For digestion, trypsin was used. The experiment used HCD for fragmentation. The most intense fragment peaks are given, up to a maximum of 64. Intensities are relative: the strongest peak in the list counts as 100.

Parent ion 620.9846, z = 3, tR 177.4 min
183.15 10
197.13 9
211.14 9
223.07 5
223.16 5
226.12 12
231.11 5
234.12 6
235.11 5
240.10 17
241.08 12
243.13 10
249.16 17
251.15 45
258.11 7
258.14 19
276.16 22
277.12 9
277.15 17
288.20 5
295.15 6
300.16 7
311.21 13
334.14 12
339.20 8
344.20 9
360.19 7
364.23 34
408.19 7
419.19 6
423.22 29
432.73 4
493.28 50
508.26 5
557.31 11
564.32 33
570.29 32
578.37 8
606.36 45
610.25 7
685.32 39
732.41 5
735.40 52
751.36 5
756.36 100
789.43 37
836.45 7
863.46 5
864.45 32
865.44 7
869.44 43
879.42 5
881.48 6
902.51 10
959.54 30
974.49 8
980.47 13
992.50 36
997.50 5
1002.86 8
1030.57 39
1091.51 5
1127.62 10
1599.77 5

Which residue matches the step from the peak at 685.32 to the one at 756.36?
A gap of 71.04 fits alanine (A), residue mass 71.04.

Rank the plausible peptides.
1) LHIELEEQLADFFEK | 0.99

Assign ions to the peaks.
756.36 y6 | 735.40 b6 | 493.28 b4 | 251.15 b2 | 606.36 b5 | 869.44 y7 | 685.32 y5 | 992.50 b8 | 364.23 b3 | 570.29 y4 | 864.45 b7 | 423.22 y3 | 276.16 y2 | 258.14 y2-18 | 240.10 internal EQ-18 | 980.47 y8-17 | 334.14 internal ADF | 243.13 internal IE | 277.12 internal FE | 974.49 b8-18 | 578.37 a5 | 300.16 internal LAD | 258.11 internal EQ | 836.45 a7 | 295.15 internal FF | 997.50 y8 | 223.16 a2 | 432.73 b7^2

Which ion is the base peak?
Ion y6 is the peak at m/z 756.36: the last 6 residues (ADFFEK), charge 1+.